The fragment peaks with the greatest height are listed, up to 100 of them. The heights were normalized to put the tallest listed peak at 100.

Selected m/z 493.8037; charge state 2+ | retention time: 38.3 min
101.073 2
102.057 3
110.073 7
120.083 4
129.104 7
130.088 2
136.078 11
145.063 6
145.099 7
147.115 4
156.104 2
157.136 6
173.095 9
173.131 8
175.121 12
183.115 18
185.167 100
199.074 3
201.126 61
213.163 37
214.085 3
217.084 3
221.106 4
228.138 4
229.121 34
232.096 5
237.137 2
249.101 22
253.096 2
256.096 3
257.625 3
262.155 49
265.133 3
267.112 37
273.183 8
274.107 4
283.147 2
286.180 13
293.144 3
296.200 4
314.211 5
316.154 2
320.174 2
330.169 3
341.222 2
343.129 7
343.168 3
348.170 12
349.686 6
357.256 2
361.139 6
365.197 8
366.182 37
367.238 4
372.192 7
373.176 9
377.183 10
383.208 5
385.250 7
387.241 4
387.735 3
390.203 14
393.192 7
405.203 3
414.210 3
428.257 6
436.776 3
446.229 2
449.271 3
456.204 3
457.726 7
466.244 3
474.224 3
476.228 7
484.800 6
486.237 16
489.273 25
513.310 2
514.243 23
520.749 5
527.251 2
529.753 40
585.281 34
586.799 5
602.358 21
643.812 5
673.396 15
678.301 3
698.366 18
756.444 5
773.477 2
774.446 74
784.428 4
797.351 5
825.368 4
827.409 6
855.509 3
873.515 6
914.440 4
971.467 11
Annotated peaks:
147.115,y1
390.203,y3
489.273,y4
602.358,y5
673.396,y6
774.446,y7
873.515,y8
213.163,b2
314.211,b3
385.250,b4
129.104,y1-H2O
130.088,y1-NH3
372.192,y3-H2O
373.176,y3-NH3
855.509,y8-H2O
428.257,y8-H2O++
296.200,b3-H2O
367.238,b4-H2O
185.167,a2
357.256,a4
484.800,p-H2O++
286.180,internal TAI
341.222,internal IVQ
343.168,internal VQD
101.073,imm. Q
ID: LVTAIVQDK (99%)
Formula: C44H79N11O14
Monoisotopic mass: 985.5808 Da
Error: +12.2 ppm
Share of listed intensity explained: 35%
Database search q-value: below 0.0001
Source protein: Cyclic-di-AMP receptor (C122C_1511, A0A9Q3SWJ5)
Protein's organism: Leuconostoc gasicomitatum
Measured neutral mass: 985.593 Da
Stretches of unproven order: Q7-D8

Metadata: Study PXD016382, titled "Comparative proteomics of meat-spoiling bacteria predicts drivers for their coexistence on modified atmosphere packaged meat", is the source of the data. Sample conditions: material: bacterial cells; medium: meat simulation medium; time: exponential growth phase. Protease: trypsin. Instrument: Q Exactive HF-X (fragmentation by HCD).